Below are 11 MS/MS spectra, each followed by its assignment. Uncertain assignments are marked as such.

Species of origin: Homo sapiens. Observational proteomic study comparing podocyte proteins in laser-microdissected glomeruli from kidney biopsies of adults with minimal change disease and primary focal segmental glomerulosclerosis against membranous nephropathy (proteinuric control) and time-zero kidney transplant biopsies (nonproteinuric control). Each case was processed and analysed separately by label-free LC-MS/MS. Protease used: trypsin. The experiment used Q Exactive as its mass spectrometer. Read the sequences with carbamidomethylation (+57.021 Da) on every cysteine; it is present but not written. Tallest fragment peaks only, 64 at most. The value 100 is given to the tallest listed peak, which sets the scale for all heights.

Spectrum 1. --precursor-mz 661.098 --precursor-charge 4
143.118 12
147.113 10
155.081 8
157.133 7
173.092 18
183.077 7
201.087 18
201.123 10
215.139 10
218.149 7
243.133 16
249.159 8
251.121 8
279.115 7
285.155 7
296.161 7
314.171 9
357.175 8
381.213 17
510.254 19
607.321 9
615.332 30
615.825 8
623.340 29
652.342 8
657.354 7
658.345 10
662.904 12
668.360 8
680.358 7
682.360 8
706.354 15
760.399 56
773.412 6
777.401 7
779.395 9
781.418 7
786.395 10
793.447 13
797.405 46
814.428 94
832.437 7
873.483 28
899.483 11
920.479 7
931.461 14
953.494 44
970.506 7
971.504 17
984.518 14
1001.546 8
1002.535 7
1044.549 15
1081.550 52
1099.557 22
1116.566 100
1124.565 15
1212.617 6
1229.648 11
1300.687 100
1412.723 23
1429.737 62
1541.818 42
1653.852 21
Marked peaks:
147.113: y1
218.149: y2
381.213: y3
510.254: y4
623.340: y5
760.399: y6
873.483: y7
1001.546: y8
1116.566: y9
1229.648: y10
615.332: y10 2+
1300.687: y11
1429.737: y12
814.428: y20 3+
201.087: b2
314.171: b3
971.504: b8
1099.557: b9
1412.723: b12
1212.617: b20 2+
201.123: y2-NH3
984.518: y8-NH3
1653.852: y14-NH3
183.077: b2-H2O
296.161: b3-H2O
953.494: b8-H2O
1081.550: b9-H2O
173.092: a2
215.139: int(LE-CO)
243.133: int(LE)
357.175: int(IDQ)
143.118: K(ac) immonium
Leading candidate: EALEKTEK(+42.01)QLEAIDQLHLEYAK (probable, 85%)
Molecular formula: C117H189N29O40; Share of listed intensity explained: 71%; Bonds covered: 16 of 21; Stretches of unproven order: E1-A2, E4-K8

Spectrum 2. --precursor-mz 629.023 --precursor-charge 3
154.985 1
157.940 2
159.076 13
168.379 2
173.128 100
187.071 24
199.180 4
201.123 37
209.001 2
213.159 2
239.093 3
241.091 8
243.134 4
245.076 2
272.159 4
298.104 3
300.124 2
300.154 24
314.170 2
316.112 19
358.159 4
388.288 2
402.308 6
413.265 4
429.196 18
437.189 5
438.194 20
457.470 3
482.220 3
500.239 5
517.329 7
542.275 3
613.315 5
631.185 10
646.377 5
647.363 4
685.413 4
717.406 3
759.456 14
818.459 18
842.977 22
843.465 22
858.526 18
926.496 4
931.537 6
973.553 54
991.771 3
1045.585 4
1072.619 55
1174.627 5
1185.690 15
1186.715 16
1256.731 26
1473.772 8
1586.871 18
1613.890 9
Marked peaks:
402.308: y3
517.329: y4
646.377: y5
759.456: y6
858.526: y7
973.553: y8
1072.619: y9
1185.690: y10
1256.731: y11
685.413: y12 2+
1613.890: y14
842.977: y15 2+
201.123: b2
272.159: b3
173.128: a2
159.076: int(AD-CO)
187.071: int(AD)
213.159: int(LV)
243.134: int(EL)
245.076: int(DE)
298.104: int(ADE-H2O)
300.154: int(LAD)
314.170: int(ELA)
316.112: int(ADE)
358.159: int(DEL)
429.196: int(LADE)
Leading candidate: SLADELALVDVLEDK(+14.02)LK (favoured, 70%); else SLADELALVDVLED(+14.02)KLK (outside chance, 10%); else SLADELALVDVLEDKLK(+14.02) (outside chance, 5%)
Too few site-determining ions to place the modification firmly.

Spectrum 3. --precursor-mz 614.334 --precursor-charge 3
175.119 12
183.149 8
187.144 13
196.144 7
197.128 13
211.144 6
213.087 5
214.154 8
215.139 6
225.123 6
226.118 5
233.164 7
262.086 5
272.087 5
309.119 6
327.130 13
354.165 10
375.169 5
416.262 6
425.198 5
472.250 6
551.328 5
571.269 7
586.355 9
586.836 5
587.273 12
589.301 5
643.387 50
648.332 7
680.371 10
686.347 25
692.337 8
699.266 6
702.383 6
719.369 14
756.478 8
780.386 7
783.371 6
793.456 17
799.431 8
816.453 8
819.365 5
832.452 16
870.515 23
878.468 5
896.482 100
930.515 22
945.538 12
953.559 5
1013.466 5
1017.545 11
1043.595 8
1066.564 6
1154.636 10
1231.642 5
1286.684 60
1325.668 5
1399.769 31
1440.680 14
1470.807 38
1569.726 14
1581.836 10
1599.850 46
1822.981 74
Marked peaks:
175.119: y1
551.328: y4
680.371: y5
793.456: y6
930.515: y7
1043.595: y8
1286.684: y10
1399.769: y11
1470.807: y12
1599.850: y13
1154.636: y9-NH3
1581.836: y13-H2O
225.123: b2-NH3
354.165: b3-NH3
425.198: b4-NH3
780.386: b7-H2O
214.154: a2
Leading candidate: QLEAIDQLHLEYAK(+14.02)R (probable, 85%)
Molecular formula: C82H133N23O25; Share of listed intensity explained: 34%; Bonds covered: 10 of 14; Stretches of unproven order: Q1-L2, D6-Q7, Y12-K14

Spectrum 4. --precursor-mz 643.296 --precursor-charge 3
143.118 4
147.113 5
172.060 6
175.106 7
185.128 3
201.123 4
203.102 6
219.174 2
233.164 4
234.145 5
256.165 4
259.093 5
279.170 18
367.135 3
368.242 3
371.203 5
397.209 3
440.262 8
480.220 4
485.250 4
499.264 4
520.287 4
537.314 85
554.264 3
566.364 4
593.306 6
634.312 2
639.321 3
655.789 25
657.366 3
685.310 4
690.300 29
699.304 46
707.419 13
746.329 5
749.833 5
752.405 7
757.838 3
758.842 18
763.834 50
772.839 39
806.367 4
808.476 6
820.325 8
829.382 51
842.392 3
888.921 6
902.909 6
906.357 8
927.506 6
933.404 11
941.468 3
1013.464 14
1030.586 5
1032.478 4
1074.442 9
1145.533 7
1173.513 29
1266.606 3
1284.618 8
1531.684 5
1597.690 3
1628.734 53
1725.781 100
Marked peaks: none
Leading candidate: unknown

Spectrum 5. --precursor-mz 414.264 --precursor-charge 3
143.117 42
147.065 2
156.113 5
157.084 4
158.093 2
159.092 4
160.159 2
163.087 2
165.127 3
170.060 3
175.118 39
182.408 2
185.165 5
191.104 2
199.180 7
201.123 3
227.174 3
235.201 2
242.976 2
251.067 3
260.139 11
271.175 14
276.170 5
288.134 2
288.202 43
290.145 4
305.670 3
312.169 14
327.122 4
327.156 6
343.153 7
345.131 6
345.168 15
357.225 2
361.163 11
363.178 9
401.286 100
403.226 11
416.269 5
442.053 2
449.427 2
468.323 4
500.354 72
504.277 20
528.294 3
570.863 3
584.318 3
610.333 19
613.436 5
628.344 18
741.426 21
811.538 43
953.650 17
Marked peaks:
175.118: y1
288.202: y2
401.286: y3
500.354: y4
613.436: y5
811.538: y7
953.650: y8
288.134: b2
628.344: b5
741.426: b6
158.093: y1-NH3
271.175: y2-NH3
468.323: y8-H2O 2+
610.333: b5-H2O
305.670: b5-H2O 2+
260.139: a2
199.180: int(IL-CO)
227.174: int(IL)
159.092: W immonium
Leading candidate: TWK(+14.02)PTLVILR (probable, 90%)
Molecular formula: C60H101N15O13; Share of listed intensity explained: 66%; Bonds covered: 7 of 9; Stretches of unproven order: T1-W2, P4-T5

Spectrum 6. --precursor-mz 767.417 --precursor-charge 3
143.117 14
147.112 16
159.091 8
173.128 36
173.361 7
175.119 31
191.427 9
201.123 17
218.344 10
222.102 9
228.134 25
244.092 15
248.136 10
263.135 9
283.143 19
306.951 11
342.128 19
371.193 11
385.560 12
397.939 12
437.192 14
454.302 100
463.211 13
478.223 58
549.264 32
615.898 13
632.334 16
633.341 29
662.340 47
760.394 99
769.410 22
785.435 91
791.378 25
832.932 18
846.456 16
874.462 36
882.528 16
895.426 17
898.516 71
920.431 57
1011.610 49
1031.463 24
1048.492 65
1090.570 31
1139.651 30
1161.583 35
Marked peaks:
175.119: y1
478.223: y4
549.264: y5
662.340: y6
791.378: y7
920.431: y8
1048.492: y9
1161.583: y10
785.435: b7
898.516: b8
1011.610: b9
1139.651: b10
1031.463: y9-NH3
173.128: int(SL-CO)
201.123: int(SL)
371.193: int(LQE)
Leading candidate: LK(+14.02)SLEAEILQLQEELASSER (uncertain, 55%); else LKSLE(+14.02)AEILQLQEELASSER (outside chance, 15%); else LKSLEAE(+14.02)ILQLQEELASSER (outside chance, 15%)
Too few site-determining ions to place the modification firmly.

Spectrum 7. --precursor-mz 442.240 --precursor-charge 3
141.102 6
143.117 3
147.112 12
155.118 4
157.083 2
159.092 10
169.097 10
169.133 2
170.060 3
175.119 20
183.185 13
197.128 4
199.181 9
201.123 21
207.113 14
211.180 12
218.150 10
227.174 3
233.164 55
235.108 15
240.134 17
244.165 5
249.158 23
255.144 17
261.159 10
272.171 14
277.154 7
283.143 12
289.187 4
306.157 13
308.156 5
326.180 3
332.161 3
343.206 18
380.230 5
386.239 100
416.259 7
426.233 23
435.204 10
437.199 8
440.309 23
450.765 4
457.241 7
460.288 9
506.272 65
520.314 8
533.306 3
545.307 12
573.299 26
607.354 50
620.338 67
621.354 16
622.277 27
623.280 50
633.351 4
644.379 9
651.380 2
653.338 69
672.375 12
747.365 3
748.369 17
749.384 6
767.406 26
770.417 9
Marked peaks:
175.119: y1
272.171: y2
343.206: y3
506.272: y4
653.338: y5
426.233: b4
573.299: b5
672.375: b6
255.144: y2-NH3
326.180: y3-NH3
197.128: b2-NH3
545.307: a5
644.379: a6
332.161: int(YAP)
Leading candidate: K(+14.02)APDFVFYAPR (probable, 90%)
Molecular formula: C65H93N15O15; Share of listed intensity explained: 28%; Bonds covered: 7 of 10; Stretches of unproven order: K1-D4

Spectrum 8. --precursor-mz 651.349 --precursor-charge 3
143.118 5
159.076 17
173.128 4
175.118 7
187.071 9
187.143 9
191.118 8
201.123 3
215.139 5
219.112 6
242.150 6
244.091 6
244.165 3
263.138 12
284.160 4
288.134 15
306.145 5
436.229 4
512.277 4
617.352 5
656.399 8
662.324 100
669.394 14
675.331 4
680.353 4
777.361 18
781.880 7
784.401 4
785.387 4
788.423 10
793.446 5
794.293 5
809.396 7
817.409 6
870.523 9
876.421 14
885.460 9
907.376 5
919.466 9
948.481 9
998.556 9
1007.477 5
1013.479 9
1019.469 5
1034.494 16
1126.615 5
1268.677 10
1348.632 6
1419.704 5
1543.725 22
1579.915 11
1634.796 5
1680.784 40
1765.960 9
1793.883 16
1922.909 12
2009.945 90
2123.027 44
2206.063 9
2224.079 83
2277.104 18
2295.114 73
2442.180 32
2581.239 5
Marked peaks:
244.165: y2
669.394: y6
885.460: y8
998.556: y9
1126.615: y10
1579.915: y15
1765.960: y17
187.071: b2
244.091: b3
159.076: a2
Leading candidate: DAGEGLLAVQITDPEGK(+14.02)PK (outside chance, 30%); else DAGEGLLAVQITDPE(+14.02)GKPK (outside chance, 10%)
Too few site-determining ions to place the modification firmly.

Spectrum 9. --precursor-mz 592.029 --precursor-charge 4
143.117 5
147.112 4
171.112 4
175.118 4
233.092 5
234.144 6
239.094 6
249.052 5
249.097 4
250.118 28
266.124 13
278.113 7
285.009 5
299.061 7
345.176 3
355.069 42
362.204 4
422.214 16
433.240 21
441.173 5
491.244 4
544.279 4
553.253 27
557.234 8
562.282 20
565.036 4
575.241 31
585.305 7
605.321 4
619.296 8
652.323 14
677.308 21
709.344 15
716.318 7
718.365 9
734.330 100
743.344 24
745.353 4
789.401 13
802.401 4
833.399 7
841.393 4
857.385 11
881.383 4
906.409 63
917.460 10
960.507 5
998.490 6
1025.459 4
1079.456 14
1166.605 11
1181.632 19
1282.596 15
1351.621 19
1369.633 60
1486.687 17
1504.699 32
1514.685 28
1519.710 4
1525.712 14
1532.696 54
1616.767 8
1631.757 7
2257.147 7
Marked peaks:
147.112: y1
234.144: y2
362.204: y3
433.240: y4
562.282: y5
677.308: y6
734.330: y7
833.399: y8
1525.712: y14
857.385: y16 2+
743.344: y21 3+
266.124: b2
422.214: b4
553.253: b5
652.323: b6
709.344: b7
1025.459: b10
1282.596: b12
1369.633: b13
1532.696: b14
1631.757: b15
345.176: y3-NH3
716.318: y7-H2O
249.097: b2-NH3
1351.621: b13-H2O
1514.685: b14-H2O
1504.699: a14
Leading candidate: HQGVMVGMGQK(+14.02)DSYVGDEAQSK (favoured, 75%); else HQGVMVGMGQKD(+14.02)SYVGDEAQSK (outside chance, 15%)
Too few site-determining ions to place the modification firmly.

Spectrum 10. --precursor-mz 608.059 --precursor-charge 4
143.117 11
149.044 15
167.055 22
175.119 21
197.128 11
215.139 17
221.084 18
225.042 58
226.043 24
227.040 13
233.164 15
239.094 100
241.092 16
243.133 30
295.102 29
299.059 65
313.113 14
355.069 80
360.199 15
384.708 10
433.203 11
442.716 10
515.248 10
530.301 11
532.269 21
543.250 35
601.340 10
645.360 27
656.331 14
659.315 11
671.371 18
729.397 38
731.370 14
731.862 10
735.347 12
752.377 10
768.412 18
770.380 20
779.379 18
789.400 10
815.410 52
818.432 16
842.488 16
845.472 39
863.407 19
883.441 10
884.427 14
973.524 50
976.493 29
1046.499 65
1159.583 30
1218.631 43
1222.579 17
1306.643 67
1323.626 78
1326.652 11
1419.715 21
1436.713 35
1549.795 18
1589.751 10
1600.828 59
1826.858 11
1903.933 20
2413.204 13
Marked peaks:
175.119: y1
779.379: y7
1222.579: y11
1323.626: y12
1436.713: y13
1549.795: y14
1903.933: y17
752.377: b6
768.412: b13 2+
735.347: b6-NH3
863.407: b7-NH3
976.493: b8-NH3
Leading candidate: QLFHPEQLITGK(+14.02)EDAANNYAR (outside chance, 30%); else QLFHPEQLITGKE(+14.02)DAANNYAR (outside chance, 5%)
Too few site-determining ions to place the modification firmly.

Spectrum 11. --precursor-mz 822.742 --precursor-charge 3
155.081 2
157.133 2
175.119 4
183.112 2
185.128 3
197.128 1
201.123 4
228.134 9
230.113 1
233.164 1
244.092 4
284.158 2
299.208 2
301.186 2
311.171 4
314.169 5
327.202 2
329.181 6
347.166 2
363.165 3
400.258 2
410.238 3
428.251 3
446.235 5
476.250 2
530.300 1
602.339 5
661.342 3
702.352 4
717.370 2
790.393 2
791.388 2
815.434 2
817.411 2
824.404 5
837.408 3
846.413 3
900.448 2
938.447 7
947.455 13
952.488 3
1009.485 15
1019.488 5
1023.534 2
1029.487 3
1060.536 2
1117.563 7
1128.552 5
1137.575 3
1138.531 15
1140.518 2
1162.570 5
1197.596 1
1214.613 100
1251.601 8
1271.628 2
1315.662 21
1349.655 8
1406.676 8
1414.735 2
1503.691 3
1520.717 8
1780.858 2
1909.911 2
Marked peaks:
175.119: y1
347.166: y3
446.235: y4
702.352: y6
815.434: y7
952.488: y8
1023.534: y9
1137.575: y10
1019.488: y18 2+
938.447: b17-NH3 2+
Leading candidate: VSELE(+14.02)DFINGPNNAHIQQVGDR (outside chance, 35%); else VSELED(+14.02)FINGPNNAHIQQVGDR (outside chance, 30%)
Too few site-determining ions to place the modification firmly.